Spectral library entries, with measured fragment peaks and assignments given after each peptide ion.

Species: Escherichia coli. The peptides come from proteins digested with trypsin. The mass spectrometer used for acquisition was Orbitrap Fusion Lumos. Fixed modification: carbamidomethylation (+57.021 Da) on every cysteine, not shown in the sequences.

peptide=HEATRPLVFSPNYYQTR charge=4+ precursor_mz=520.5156
> [1350.702,0.023]
> [1212.634,0.045]
> [1138.601,0.069] [b10]
> [1120.590,0.045] [b10-H2O]
> [1083.594,0.081]
> [1051.566,0.073] [b9]
> [1001.542,0.073]
> [983.531,0.030]
> [973.545,0.023]
> [924.419,0.031] [y7-NH3]
> [904.498,0.104] [b8]
> [872.499,0.081]
> [855.363,0.064]
> [844.394,0.115] [y6]
> [827.366,0.038] [y6-NH3]
> [816.450,0.041]
> [805.430,0.033] [b7]
> [798.440,0.027]
> [785.466,0.025]
> [756.882,0.029] [b13²⁺]
> [748.871,0.029]
> [740.335,0.031]
> [734.874,0.039]
> [732.307,0.055]
> [731.317,0.090]
> [730.352,0.370] [y5]
> [687.406,0.082]
> [675.352,0.288] [b12²⁺]
> [669.396,0.029]
> [668.358,0.037]
> [666.346,0.034] [b12-H2O²⁺]
> [661.354,0.048]
> [640.341,0.241]
> [618.830,0.034] [b11²⁺ M+1]
> [618.330,0.034] [b11²⁺]
> [609.827,0.027]
> [569.824,0.066]
> [569.804,1.000] [b10²⁺]
> [569.782,0.073]
> [567.288,0.548] [y4]
> [560.799,0.281] [b10-H2O²⁺]
> [555.806,0.071]
> [554.799,0.030]
> [547.296,0.029]
> [543.289,0.112]
> [540.339,0.117]
> [526.287,0.378] [b9²⁺]
> [522.329,0.032]
> [512.290,0.044]
> [493.208,0.052]
> [486.267,0.024]
> [483.914,0.035]
> [471.227,0.055] [y7²⁺]
> [462.714,0.038] [y7-NH3²⁺]
> [452.754,0.279] [b8²⁺]
> [448.233,0.055]
> [438.756,0.070]
> [427.254,0.030]
> [417.034,0.071]
> [416.037,0.083]
> [415.037,0.035]
> [404.225,0.725] [y3]
> [403.219,0.076] [b7²⁺]
> [397.221,0.039]
> [389.222,0.040]
> [387.198,0.116] [y3-NH3]
> [386.214,0.084] [y3-H2O]
> [376.190,0.033]
> [369.188,0.027]
> [360.029,0.029]
> [359.028,0.025]
> [358.138,0.025]
> [346.974,0.023]
> [344.976,0.041]
> [330.145,0.239]
> [326.207,0.024]
> [320.674,0.311]
> [310.212,0.032] [internal PLV]
> [306.677,0.023]
> [301.058,0.145]
> [299.138,0.047]
> [299.061,0.268]
> [298.151,0.025] [b5²⁺]
> [284.148,0.034] [y4²⁺]
> [276.167,0.133] [y2]
> [274.187,0.051]
> [267.109,0.197] [b2]
> [249.098,0.046] [b2-H2O]
> [246.181,0.027]
> [239.114,0.053] [a2]
> [239.095,0.026]
> [212.103,0.196] [internal PN]
> [211.144,0.097] [internal PL]
> [184.108,0.025] [internal PN-CO]
> [183.149,0.056] [internal PL-CO]
> [181.097,0.023]
> [178.288,0.118]
> [178.283,0.061]
> [175.119,0.121] [y1]
> [158.092,0.034] [y1-NH3]
ID confidence: 99%

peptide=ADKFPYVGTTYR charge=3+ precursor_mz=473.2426
> [878.427,0.039]
> [849.406,0.081]
> [848.429,0.063]
> [844.149,0.037]
> [797.440,0.050]
> [770.480,0.037]
> [750.338,0.304]
> [726.349,0.041]
> [722.350,0.244] [b6]
> [704.338,0.049] [b6-H2O]
> [696.367,0.269] [y6]
> [694.356,0.075] [a6]
> [684.356,0.036]
> [679.377,0.269]
> [679.308,0.037]
> [678.356,0.074] [y6-H2O]
> [657.393,0.142]
> [651.846,0.132]
> [651.314,0.044]
> [622.355,0.039]
> [616.327,0.088] [y10²⁺]
> [597.299,1.000] [y5]
> [594.324,0.042]
> [580.276,0.095] [y5-NH3]
> [579.288,0.259] [y5-H2O]
> [567.291,0.050]
> [559.287,0.112] [b5]
> [540.278,0.149] [y4]
> [521.250,0.070]
> [466.186,0.041]
> [462.235,0.189] [b4]
> [457.252,0.074]
> [457.232,0.082]
> [456.257,0.042]
> [451.275,0.044]
> [447.256,0.078]
> [444.224,0.120] [b4-H2O]
> [442.902,0.057]
> [439.230,0.202] [y3]
> [434.240,0.057] [a4]
> [412.237,0.068]
> [403.231,0.047]
> [403.164,0.135]
> [400.266,0.046]
> [397.216,0.037]
> [374.214,0.075]
> [373.187,0.053]
> [366.213,0.054]
> [358.645,0.072]
> [358.209,0.036]
> [348.183,0.108]
> [347.681,0.097]
> [338.182,0.057] [y2]
> [325.171,0.043]
> [321.156,0.076] [y2-NH3]
> [315.167,0.058] [b3]
> [297.155,0.043] [b3-H2O]
> [290.148,0.071] [y5-H2O²⁺]
> [290.080,0.165]
> [280.147,0.050] [b5²⁺]
> [274.187,0.050]
> [268.166,0.067]
> [261.123,0.052] [internal PY]
> [260.197,0.039]
> [259.093,0.048]
> [259.075,0.080]
> [247.108,0.056]
> [244.129,0.037] [internal DK]
> [243.134,0.070]
> [239.106,0.162]
> [237.123,0.054]
> [233.165,0.081]
> [233.128,0.050] [internal PY-CO]
> [231.098,0.038]
> [230.150,0.040]
> [228.134,0.042]
> [226.118,0.085]
> [210.124,0.049]
> [203.066,0.044]
> [201.123,0.070]
> [200.139,0.044]
> [197.128,0.067]
> [187.144,0.040]
> [187.108,0.044]
> [183.149,0.069]
> [183.113,0.052]
> [182.129,0.060]
> [178.289,0.157]
> [178.284,0.178]
> [175.119,0.317] [y1]
> [173.128,0.076]
> [169.133,0.148]
> [166.123,0.311]
> [159.076,0.074] [a2]
> [158.092,0.064] [y1-NH3]
> [157.097,0.044] [internal VG]
> [147.113,0.124]
> [136.076,0.545] [imm. Y]
> [130.086,0.064]
> [129.102,0.359] [internal VG-CO]
ID confidence: 99%